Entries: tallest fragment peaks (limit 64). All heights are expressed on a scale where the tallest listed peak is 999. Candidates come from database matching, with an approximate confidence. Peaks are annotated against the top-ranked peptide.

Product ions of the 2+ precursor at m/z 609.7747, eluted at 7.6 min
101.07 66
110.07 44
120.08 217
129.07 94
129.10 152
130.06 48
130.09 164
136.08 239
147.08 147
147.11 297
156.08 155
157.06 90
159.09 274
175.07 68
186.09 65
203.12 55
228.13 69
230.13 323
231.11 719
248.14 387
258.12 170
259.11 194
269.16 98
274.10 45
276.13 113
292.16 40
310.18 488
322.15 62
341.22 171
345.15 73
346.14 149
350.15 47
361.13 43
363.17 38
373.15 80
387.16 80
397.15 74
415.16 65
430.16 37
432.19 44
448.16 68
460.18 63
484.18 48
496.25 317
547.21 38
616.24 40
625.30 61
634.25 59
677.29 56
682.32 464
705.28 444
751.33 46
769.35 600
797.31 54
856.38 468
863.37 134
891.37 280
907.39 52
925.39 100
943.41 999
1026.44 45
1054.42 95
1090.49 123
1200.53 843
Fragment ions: 147.11 (y1); 310.18 (y2); 496.25 (y3); 625.30 (y4); 682.32 (y5); 769.35 (y6); 856.38 (y7); 943.41 (y8); 1090.49 (y9); 276.13 (b2); 363.17 (b3); 129.10 (y1-H2O); 130.09 (y1-NH3); 292.16 (y2-H2O); 751.33 (y6-H2O); 258.12 (b2-H2O); 259.11 (b2-NH3); 345.15 (b3-H2O); 346.14 (b3-NH3); 432.19 (b4-H2O); 705.28 (b7-H2O); 891.37 (b8-H2O); 1054.42 (b9-H2O); 101.07 (a1); 248.14 (a2); 147.08 (int SS-CO); 157.06 (int SS-H2O); 175.07 (int SS); 274.10 (int SGE); 322.15 (int WY-CO); 350.15 (int WY); 361.13 (int SSGE); 373.15 (int GEW); 460.18 (int SGEW); 120.08 (F immonium); 136.08 (Y immonium); 159.09 (W immonium)
Candidates, best first: {"QFSSSGEWYK": "99%"}
Chemical formula: C56H75N13O18
Monoisotopic mass: 1217.5353 Da
Precursor error: -0.4 ppm
Cleavages seen: 9 of 9
Order not fixed by the main ion series: none

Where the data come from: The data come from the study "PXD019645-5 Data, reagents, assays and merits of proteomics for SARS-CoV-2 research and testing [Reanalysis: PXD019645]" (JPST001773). Cell lysate digested and fractionated offline (about 48 fractions); fractions analysed by LC-MS/MS on an Orbitrap Fusion Lumos, processed with MaxQuant. Protease used: trypsin. Measured on Orbitrap Fusion Lumos.